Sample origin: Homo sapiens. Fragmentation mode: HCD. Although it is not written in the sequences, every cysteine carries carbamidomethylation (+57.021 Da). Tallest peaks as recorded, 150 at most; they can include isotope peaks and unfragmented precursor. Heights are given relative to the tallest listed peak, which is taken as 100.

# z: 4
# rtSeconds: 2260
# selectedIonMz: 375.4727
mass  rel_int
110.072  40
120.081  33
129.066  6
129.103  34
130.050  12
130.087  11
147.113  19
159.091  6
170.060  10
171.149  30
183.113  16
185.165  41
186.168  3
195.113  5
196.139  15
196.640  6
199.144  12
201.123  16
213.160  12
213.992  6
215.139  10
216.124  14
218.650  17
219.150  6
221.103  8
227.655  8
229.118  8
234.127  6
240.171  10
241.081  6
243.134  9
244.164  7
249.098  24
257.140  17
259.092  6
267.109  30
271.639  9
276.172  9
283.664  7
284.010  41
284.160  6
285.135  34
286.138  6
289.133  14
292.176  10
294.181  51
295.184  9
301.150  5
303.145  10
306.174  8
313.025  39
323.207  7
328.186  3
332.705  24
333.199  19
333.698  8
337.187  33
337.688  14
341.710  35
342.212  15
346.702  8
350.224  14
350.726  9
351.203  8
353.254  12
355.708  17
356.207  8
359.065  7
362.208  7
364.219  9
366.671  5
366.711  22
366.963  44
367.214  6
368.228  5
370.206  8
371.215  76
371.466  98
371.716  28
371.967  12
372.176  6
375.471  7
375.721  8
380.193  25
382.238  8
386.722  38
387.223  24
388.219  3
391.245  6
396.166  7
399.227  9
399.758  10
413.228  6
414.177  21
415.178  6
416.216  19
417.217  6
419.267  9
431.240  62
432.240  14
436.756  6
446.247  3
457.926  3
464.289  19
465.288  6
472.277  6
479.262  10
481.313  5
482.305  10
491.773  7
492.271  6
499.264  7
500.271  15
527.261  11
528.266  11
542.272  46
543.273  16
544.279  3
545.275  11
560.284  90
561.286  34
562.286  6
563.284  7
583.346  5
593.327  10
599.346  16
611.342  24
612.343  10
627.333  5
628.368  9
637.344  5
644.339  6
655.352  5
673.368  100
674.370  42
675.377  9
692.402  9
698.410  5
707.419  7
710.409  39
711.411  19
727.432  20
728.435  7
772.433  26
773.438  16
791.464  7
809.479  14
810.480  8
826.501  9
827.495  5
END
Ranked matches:
1) KKLEEVVIEHFK [high]
Modifications: none
Formula: C70H115N17O19
Matched intensity: 68%
Bonds covered: 8 of 11
Protein match: Fanconi anemia group M protein (FANCM, Q8IYD8)
Protein positions: 451-462
Species: Homo sapiens
Precursor neutral mass: 1497.862 Da
Identified fragments:
* 673.368 = y5
* 371.466 = parent-NH3^4+ 13C
* 560.284 = y4
* 371.215 = parent-NH3^4+
* 431.240 = y3
* 294.181 = y2
* 542.272 = y4-H2O
* 674.370 = y5 13C
* 185.165 = int. VI-CO
* 110.072 = immonium H
* 710.409 = b6-NH3
* 386.722 = y6^2+
* 129.103 = b2^2+
* 285.135 = int. HF
* 561.286 = y4 13C
* 337.187 = y5^2+
* 120.081 = immonium F
* 171.149 = int. VV-CO
* 267.109 = int. EH
* 371.716 = parent-NH3^4+ 13C2
* 772.433 = y6
* 380.193 = int. IEH
* 387.223 = y6^2+ 13C
* 611.342 = b5-NH3
* 249.098 = int. EH-H2O
* 414.177 = int. EHF
* 727.432 = b6
* 711.411 = b6-NH3 13C
* 147.113 = y1
* 355.708 = b6-NH3^2+
* 257.140 = int. HF-CO
* 773.438 = y6 13C
* 543.273 = y4-H2O 13C
* 201.123 = int. EV-CO
* 500.271 = int. KLEE
* 809.479 = b7-NH3
* 337.688 = y5^2+ 13C
* 432.240 = y3 13C
* 216.124 = y3^2+
* 213.160 = int. VI
* 199.144 = int. VV
* 353.254 = b3-NH3
* 371.967 = parent-NH3^4+ 13C3
* 527.261 = int. IEHF
* 130.087 = y1-NH3
* 479.262 = int. VIEH
* 215.139 = int. LE-CO
* 612.343 = b5-NH3 13C
* 240.171 = b2-NH3
* 675.377 = y5 13C2
* 628.368 = b5
* 243.134 = int. LE
* 295.184 = y2 13C
* 276.172 = b7^3+
* 826.501 = b7
* 364.219 = b6^2+
* 271.639 = y4-H2O^2+
* 306.174 = b5-NH3^2+
* 356.207 = b6-NH3^2+ 13C
* 229.118 = int. EV
* 810.480 = b7-NH3 13C
* 375.721 = parent^4+ 13C
* 375.471 = parent^4+
* 396.166 = int. EHF-H2O
* 491.773 = y8-H2O^2+
* 728.435 = b6 13C
* 259.092 = int. EE
* 413.228 = y3-H2O
* 286.138 = int. HF 13C
* 372.176 = int. LEE
* 562.286 = y4 13C2
* 415.178 = int. EHF 13C
* 492.271 = y8-H2O^2+ 13C
* 241.081 = int. EE-H2O
* 655.352 = y5-H2O
* 481.313 = b4-H2O
* 544.279 = y4-H2O 13C2
* 328.186 = y5-H2O^2+
* 186.168 = int. VI-CO 13C